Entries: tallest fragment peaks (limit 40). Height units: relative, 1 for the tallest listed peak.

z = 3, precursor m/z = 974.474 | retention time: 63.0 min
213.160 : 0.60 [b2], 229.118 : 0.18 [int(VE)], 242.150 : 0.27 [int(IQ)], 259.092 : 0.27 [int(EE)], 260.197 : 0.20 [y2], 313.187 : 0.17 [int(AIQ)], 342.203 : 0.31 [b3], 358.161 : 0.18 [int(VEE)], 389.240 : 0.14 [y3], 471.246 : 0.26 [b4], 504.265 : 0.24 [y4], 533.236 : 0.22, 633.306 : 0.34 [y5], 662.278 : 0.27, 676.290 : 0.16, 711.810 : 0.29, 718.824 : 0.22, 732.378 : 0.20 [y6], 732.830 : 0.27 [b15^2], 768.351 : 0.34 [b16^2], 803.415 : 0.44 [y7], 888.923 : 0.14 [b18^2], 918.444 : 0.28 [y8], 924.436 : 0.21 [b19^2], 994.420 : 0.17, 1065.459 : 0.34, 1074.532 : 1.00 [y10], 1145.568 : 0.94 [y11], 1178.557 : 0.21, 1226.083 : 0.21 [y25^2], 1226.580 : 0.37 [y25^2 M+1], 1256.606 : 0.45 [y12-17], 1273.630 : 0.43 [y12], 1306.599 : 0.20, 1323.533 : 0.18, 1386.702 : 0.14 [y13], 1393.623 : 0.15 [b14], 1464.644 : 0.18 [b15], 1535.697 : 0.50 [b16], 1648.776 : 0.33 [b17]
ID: IVEEPAGGAHSDTEAAIQAVGDAVEDELK (confident)
PTMs: none
Monoisotopic mass: 2920.3938 Da
Intensity explained: 81%
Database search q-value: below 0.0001
Protein: Acetyl-coenzyme A carboxylase carboxyl transferase subunit alpha (accA, B8H2N7)
Position in protein: 265-293
Protein's organism: Caulobacter vibrioides

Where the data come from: The material is from Caulobacter vibrioides. Sample details: strain: NA1000 derivative; material: cells; extract: anti-FLAG co-immunoprecipitation after formaldehyde crosslinking. Peptides were produced with trypsin as the protease. Spectra were acquired by HCD fragmentation; the instrument was Q Exactive Plus.